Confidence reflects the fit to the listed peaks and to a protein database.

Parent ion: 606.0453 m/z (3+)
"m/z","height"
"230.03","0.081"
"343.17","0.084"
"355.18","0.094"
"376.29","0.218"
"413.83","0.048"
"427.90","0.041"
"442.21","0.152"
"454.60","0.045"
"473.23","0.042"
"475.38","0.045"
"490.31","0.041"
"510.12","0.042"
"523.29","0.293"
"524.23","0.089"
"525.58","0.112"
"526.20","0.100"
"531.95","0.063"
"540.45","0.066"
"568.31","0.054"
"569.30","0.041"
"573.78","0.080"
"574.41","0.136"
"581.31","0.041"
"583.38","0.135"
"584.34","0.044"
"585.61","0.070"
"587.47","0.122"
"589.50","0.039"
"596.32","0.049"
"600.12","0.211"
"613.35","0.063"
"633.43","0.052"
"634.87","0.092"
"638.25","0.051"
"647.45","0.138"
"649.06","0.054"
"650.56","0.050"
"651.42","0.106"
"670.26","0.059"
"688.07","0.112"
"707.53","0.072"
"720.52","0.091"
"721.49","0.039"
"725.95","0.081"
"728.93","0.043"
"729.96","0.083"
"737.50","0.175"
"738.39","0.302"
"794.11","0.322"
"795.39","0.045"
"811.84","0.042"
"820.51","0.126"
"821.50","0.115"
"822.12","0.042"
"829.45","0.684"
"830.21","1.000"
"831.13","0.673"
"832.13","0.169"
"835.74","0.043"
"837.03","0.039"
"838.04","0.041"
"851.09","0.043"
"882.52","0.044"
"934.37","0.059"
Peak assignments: nothing assigned
Possible peptides: none found
Observed mass: 1815.114 Da

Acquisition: Species listed for the study: Homo sapiens and Mus musculus. The study asks how the CTLH (GID) ubiquitin ligase complex, directed by YPEL5, eliminates RNA-regulatory proteins during late erythropoiesis. These runs are the 12 basic reversed-phase fractions of one TMT-multiplexed proteomics experiment on sorted blood reticulocytes, apparently comparing mice deficient in UBE2H or MAEA (CTLH pathway components) with controls. The proteins were cleaved with trypsin. Spectra were acquired by CID fragmentation. The fragment scans are low resolution (about ±0.5 m/z).